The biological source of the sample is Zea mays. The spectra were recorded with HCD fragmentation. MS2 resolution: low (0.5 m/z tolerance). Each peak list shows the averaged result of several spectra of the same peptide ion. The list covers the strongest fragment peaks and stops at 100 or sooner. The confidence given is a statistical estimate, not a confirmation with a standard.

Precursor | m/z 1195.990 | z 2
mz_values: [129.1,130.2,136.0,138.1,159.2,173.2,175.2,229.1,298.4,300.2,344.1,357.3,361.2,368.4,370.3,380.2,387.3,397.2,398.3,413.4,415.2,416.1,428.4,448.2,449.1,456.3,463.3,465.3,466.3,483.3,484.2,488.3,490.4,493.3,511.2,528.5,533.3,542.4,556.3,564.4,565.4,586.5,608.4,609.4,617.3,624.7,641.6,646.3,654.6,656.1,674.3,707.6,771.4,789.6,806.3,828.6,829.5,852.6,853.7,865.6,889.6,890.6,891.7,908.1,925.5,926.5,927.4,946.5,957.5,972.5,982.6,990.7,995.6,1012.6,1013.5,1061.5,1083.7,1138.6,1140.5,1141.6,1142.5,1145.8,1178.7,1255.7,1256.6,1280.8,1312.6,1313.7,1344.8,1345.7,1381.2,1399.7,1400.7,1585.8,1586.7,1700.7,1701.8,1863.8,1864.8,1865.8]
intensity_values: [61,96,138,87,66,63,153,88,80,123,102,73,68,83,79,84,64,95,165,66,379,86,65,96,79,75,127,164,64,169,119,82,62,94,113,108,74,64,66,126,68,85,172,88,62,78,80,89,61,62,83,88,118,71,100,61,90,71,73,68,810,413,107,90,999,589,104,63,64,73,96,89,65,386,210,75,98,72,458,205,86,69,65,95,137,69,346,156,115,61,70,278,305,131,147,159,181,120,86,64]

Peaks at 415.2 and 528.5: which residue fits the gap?
Spacing 113.3 -> leucine or isoleucine (L/I), residue mass 113.1.

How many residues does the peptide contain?
It contains 22 residues.

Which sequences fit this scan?
DGGNALYDWSGDGASPGYC(cam)SWR (confidence 0.99)

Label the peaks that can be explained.
- y(1) +R, 175.2
- y(2) +W, 361.2
- y(3) +S, 448.2
- y(4) +C(cam), 608.4
- y(5) +Y, 771.4
- y(7) +PG, 925.5
- y(8) +S, 1012.6
- y(9) +A, 1083.7
- y(10) +G, 1140.5
- y(11) +D, 1255.7
- y(12) +G, 1312.6
- y(13) +S, 1399.7
- y(14) +W, 1585.8
- y(15) +D, 1700.7
- y(16) +Y, 1863.8
- y(21)(2+), 1138.6
- b(2) +DG, 173.2
- b(4) +GN, 344.1
- b(5) +A, 415.2
- b(6) +L, 528.5
- y(8)-NH3, 995.6
- b(5)-H2O, 397.2
- b(5)-NH3, 398.3
- b(6)-NH3, 511.2
- b(7)-NH3, 674.3
- b(10)-H2O, 1061.5
- a(5), 387.3
- imm(Y), 136.0
- imm(W), 159.2
- b(5) isotope, 416.1
- y(4) isotope, 609.4
- y(7) isotope, 926.5
- y(8) isotope, 1013.5
- y(10) isotope, 1141.6
- y(12) isotope, 1313.7
- y(13) isotope, 1400.7
- y(14) isotope, 1586.7
- y(15) isotope, 1701.8
- y(16) isotope, 1864.8

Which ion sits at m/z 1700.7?
The ion y(15) accounts for m/z 1700.7: the last 15 residues (DWSGDGASPGYCSWR), charge 1+.

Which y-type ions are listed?
y1, y2, y3, y4, y5, y7, y8, y9, y10, y11, y12, y13, y14, y15, y16 and y21.